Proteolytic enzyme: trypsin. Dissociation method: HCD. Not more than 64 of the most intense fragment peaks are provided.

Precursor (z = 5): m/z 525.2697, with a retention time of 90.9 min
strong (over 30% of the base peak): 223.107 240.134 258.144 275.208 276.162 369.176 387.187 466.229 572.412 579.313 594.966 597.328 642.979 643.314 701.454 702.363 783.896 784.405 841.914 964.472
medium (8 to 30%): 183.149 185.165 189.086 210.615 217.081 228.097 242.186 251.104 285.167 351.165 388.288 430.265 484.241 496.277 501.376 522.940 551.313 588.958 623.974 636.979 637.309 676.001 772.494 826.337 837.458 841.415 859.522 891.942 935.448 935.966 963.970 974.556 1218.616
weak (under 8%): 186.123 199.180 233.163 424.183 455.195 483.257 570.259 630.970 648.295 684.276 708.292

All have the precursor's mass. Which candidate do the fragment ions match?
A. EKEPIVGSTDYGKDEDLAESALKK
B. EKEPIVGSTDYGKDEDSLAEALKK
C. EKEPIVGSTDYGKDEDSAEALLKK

C
Ion matches (b and y): 21 for A, 22 for B and 25 for C.

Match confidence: 99%
Peak labels: {"GK internal": 186.123, "ST internal": 189.086, "TD internal": 217.081, "b2-H2O": 240.134, "LK internal": 242.186, "b2": 258.144, "y2": 275.208, "b3-H2O": 369.176, "b3": 387.187, "y3": 388.288, "y8++": 430.265, "b4-H2O": 466.229, "b4": 484.241, "y4": 501.376, "y14+++": 522.940, "y5": 572.412, "b5-H2O": 579.313, "y16+++": 594.966, "b5": 597.328, "y17+++": 623.974, "y18+++": 642.979, "y18+++ M+1": 643.314, "y19+++": 676.001, "y6": 701.454, "y13++": 702.363, "y7": 772.494, "y14++": 783.896, "y14++ M+1": 784.405, "y15++": 841.415, "y15++ M+1": 841.914, "y8": 859.522, "y16++": 891.942, "y17++": 935.448, "y18++": 963.970, "y18++ M+1": 964.472, "y9": 974.556, "y11": 1218.616}